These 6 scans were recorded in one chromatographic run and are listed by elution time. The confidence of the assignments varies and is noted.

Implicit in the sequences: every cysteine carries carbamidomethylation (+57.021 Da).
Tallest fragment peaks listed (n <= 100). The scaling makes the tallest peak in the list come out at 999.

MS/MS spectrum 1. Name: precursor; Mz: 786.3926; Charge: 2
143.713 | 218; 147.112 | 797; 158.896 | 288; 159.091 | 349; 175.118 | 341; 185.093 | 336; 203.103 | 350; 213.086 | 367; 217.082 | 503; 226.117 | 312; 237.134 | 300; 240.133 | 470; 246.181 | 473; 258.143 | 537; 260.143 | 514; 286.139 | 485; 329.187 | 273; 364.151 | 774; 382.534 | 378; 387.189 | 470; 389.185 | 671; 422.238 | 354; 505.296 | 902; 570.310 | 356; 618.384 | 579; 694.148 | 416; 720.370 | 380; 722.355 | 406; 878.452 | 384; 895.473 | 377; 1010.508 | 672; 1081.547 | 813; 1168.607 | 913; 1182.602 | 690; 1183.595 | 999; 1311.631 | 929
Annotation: 147.11 y1 +K; 246.18 y2 +V; 505.30 y5 +GTT; 618.38 y6 +L; 895.47 y8 +NY; 1010.51 y9 +D; 1081.55 y10 +A; 1182.60 y11 +T; 1311.63 y12 +E; 720.37 y13²⁺ +K; 260.14 b2 +MK; 389.19 b3 +E; 878.45 y8-NH3; 185.09 int(TT-H2O); 203.10 int(TT); 240.13 int(KE-H2O); 258.14 int(KE); 1183.60 y11 iso1
Best match: MKETADNYLGTTVK as its M+1 isotope
Estimated confidence: 99%
Next best: none found
Order taken from the database: N7-Y8, G10-T12

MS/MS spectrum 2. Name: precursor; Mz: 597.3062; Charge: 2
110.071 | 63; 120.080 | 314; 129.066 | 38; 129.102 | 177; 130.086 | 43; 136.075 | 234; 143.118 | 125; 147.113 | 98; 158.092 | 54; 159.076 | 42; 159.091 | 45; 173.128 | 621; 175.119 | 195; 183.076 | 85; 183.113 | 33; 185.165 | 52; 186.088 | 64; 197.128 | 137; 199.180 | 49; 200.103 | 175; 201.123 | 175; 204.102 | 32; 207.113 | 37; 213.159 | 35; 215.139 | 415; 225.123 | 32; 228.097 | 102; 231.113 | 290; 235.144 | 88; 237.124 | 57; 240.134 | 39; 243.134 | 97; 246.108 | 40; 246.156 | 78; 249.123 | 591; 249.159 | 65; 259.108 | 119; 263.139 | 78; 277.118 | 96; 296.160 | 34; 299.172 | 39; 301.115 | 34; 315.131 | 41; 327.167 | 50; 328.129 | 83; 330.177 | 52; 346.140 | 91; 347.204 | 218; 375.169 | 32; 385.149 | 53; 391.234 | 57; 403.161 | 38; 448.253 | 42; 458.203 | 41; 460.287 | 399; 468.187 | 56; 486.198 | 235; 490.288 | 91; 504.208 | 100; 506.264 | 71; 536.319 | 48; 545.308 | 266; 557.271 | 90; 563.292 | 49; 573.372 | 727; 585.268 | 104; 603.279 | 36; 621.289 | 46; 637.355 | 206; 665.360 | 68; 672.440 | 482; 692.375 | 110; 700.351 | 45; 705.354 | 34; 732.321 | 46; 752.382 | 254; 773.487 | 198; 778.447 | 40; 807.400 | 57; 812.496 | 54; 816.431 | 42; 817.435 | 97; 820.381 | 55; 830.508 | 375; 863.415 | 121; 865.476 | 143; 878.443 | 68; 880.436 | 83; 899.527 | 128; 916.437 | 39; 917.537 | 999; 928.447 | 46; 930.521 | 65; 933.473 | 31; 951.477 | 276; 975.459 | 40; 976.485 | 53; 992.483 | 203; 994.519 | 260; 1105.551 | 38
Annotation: 147.11 y1 +K; 391.23 y3 +PF; 448.25 y4 +G; 545.31 y5 +P; 692.38 y6 +F; 807.40 y7 +D; 878.44 y8 +A; 992.48 y9 +N; 201.12 b2 +TV; 129.10 y1-H2O; 130.09 y1-NH3; 975.46 y9-NH3; 183.11 b2-H2O; 173.13 a2; 120.08 imm(F)
Best match: TVNADFPGPFK as its M+1 isotope
Estimated confidence: 99%
Next best: none found
Order taken from the database: T1-V2, P9-F10

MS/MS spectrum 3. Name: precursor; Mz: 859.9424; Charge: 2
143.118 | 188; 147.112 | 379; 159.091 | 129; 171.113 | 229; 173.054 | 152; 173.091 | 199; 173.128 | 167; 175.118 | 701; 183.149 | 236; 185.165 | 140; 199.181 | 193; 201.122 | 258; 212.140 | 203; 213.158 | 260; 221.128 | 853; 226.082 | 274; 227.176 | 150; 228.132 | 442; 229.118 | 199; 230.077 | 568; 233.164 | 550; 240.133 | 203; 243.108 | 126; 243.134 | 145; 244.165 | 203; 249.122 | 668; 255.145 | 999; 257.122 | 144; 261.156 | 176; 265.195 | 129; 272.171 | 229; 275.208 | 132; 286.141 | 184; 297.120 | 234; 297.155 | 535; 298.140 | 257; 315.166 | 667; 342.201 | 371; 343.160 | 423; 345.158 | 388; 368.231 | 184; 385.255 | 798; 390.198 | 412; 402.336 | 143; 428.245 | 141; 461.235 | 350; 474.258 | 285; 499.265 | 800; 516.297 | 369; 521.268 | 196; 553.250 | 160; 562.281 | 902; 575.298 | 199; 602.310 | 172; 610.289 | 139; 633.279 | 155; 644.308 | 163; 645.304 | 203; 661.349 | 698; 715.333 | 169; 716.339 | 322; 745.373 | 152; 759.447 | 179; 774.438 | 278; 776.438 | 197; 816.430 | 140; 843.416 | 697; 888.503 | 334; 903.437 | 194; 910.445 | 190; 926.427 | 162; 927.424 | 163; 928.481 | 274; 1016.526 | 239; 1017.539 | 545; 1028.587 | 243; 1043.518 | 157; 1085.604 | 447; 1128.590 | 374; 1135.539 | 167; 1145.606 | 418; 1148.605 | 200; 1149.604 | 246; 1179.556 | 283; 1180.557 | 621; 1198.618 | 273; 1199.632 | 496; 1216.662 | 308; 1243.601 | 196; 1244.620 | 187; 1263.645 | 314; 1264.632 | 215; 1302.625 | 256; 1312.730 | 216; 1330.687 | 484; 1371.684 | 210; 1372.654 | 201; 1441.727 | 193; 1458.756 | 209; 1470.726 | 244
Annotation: 147.11 y1 +K; 390.20 y4 +GGE; 461.24 y5 +A; 562.28 y6 +T; 661.35 y7 +V; 774.44 y8 +I; 1148.61 y12; 173.05 b2 +GD; 230.08 b3 +G; 343.16 b4 +L; 315.17 y3-H2O; 1244.62 y13-H2O; 927.42 b10-NH3; 286.14 int(DGL); 1149.60 y12 iso1
Best match: GDGLLNGGM[Oxidation]LIVTAGGEK as its M+1 isotope
Estimated confidence: 90%
Next best: GDGLLN[Deamidated]GGM[Oxidation]LIVTAGGEK (prob. 10%)
The 1 Da shift has two readings: isotope or deamidation.
Order taken from the database: G1-D2, L5-N6, G7-L10, G15-E17

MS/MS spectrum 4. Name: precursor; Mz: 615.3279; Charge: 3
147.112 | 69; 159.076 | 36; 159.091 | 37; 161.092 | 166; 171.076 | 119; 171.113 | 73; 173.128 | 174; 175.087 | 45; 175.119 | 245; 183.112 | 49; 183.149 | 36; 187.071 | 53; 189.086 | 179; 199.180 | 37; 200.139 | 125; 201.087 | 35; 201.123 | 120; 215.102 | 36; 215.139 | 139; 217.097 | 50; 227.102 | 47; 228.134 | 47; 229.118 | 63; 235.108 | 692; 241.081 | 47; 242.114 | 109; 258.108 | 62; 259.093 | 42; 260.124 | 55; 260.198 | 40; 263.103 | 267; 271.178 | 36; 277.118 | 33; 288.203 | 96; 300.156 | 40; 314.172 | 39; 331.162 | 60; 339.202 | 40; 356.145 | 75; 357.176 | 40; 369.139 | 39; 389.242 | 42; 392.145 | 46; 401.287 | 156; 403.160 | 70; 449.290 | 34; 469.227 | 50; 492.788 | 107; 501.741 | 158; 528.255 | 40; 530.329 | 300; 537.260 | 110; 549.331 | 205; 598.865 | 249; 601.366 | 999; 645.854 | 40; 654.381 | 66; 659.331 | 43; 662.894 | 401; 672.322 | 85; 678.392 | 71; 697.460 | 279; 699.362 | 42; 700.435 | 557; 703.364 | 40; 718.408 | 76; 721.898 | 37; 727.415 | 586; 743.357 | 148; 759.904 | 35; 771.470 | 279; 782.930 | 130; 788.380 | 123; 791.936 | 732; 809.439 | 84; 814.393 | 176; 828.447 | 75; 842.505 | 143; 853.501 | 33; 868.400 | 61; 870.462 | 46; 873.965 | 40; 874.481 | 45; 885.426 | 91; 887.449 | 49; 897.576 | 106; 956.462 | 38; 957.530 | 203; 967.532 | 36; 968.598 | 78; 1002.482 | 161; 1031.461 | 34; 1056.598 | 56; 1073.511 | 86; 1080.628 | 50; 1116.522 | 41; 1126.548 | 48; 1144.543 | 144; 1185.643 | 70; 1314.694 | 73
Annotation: 175.12 y1 +R; 288.20 y2 +L; 401.29 y3 +L; 530.33 y4 +E; 601.37 y5 +A; 700.44 y6 +V; 771.47 y7 +A; 842.51 y8 +A; 957.53 y9 +D; 1056.60 y10 +V; 1185.64 y11 +E; 1314.69 y12 +E; 721.90 y13²⁺ +K; 885.43 b9; 271.18 y2-NH3; 868.40 b9-NH3; 258.11 int(DAA); 300.16 int(VAE); 314.17 int(AEL); 357.18 int(VDAA)
Best match: SSGAPKEEVDAAVAELLR as its M+2 isotope
Estimated confidence: 99%
Next best: none found
Order taken from the database: S1-P5

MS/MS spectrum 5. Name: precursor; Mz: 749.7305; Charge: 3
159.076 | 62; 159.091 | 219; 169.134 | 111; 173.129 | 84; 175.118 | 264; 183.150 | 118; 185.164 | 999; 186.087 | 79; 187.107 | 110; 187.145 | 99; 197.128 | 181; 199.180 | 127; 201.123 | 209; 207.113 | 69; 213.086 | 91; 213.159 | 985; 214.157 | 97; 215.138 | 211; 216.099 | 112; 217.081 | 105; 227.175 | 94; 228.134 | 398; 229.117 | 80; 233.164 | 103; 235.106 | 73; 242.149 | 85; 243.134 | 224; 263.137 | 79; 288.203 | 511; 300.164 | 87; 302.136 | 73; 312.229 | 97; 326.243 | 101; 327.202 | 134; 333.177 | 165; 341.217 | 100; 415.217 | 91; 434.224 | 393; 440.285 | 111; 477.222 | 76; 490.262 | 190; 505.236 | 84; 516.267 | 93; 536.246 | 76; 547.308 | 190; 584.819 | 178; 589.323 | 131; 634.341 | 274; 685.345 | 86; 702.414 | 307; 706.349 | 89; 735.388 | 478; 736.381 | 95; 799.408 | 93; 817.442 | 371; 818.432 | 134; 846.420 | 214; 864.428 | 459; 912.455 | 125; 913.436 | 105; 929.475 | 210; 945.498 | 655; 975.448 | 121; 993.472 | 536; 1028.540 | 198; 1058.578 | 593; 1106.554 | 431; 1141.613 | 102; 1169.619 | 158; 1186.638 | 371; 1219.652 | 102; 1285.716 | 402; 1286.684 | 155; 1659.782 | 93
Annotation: none
Best match: unknown

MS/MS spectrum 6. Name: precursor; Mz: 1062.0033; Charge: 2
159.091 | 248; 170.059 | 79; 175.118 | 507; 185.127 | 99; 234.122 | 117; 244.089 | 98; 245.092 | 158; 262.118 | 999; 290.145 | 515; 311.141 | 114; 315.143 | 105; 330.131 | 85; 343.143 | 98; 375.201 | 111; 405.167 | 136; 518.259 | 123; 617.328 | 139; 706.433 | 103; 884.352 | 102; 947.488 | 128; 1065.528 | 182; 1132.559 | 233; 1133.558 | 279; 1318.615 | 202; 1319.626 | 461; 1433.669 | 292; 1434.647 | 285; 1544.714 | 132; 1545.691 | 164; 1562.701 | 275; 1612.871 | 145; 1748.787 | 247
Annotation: 175.12 y1 +R; 290.15 y2 +D; 405.17 y3 +D; 518.26 y4 +I; 617.33 y5 +V; 1132.56 y9; 1318.62 y11 +GE; 1433.67 y12 +D; 262.12 b2 +FN; 375.20 b3 +I; 1544.71 y13-NH3; 245.09 b2-NH3; 234.12 a2; 315.14 int(WQ); 159.09 imm(W); 1133.56 y9 iso1; 1319.63 y11 iso1
Best match: FNIWQDGEWTEVVIDDR as its M+1 isotope
Estimated confidence: 80%
Next best: FNIWQ[Deamidated]DGEWTEVVIDDR (prob. 20%)
The 1 Da shift has two readings: isotope or deamidation.

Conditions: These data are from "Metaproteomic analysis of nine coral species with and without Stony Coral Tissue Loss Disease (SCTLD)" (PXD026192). The sample: organism: Dichocoenia stokesii; material: coral nubbin (tissue with skeleton). Cleavage enzyme: trypsin. Mass spectrometer: Orbitrap Fusion Lumos.